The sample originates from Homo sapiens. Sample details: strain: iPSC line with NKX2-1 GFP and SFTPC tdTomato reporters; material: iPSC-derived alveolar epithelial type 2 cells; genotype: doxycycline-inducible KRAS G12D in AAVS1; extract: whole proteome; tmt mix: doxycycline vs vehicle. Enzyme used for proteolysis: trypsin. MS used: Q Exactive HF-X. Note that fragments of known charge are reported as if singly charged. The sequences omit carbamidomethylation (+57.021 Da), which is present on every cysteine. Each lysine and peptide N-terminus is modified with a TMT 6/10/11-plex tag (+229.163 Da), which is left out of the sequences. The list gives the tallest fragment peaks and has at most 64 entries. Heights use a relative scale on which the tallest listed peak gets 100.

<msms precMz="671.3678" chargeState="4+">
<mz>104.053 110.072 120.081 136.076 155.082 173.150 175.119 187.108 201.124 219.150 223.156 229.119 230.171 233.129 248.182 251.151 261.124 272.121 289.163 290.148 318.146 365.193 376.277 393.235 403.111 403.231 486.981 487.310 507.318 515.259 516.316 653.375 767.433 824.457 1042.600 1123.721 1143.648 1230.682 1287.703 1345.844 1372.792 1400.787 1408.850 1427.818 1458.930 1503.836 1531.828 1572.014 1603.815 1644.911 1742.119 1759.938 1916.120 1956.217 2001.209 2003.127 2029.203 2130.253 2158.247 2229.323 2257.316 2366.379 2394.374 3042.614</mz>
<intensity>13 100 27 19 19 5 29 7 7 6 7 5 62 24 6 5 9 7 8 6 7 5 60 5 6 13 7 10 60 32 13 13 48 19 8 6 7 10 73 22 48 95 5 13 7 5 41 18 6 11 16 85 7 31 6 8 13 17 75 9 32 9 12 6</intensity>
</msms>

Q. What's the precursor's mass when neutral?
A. The m/z less the proton mass (1.00728), all multiplied by 4, is 2681.442 Da.

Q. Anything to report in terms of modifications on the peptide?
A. None.

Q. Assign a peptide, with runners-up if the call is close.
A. YYKETSGLMLDVGPYMK
Probability: 99%
Alternative assignments: nothing close

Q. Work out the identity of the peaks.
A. {"imm. M": 104.053, "imm. Y": 136.076, "int(GP)": 155.082, "int(LD-CO)": 201.124, "int(LD)": 229.119, "cleaved tag": 230.171, "int(PY-CO)": 233.129, "int(PY)": 261.124, "int(GPY)": 318.146, "y(1)": 376.277, "b(1)": 393.235, "int(KE)": 487.310, "y(2)": 507.318, "y(4)": 767.433, "y(5)": 824.457, "b(4)": 1042.600, "b(5)": 1143.648, "b(6)": 1230.682, "b(7)": 1287.703, "a(8)": 1372.792, "b(8)": 1400.787, "a(9)": 1503.836, "b(9)": 1531.828, "b(10)": 1644.911, "b(11)": 1759.938}

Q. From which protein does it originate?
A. Phospholysine phosphohistidine inorganic pyrophosphate phosphatase (LHPP, Q9H008), residues 158 to 174.

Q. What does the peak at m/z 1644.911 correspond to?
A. Ion b(10) is the peak at m/z 1644.911: the first 10 residues (YYKETSGLML), charge 1+.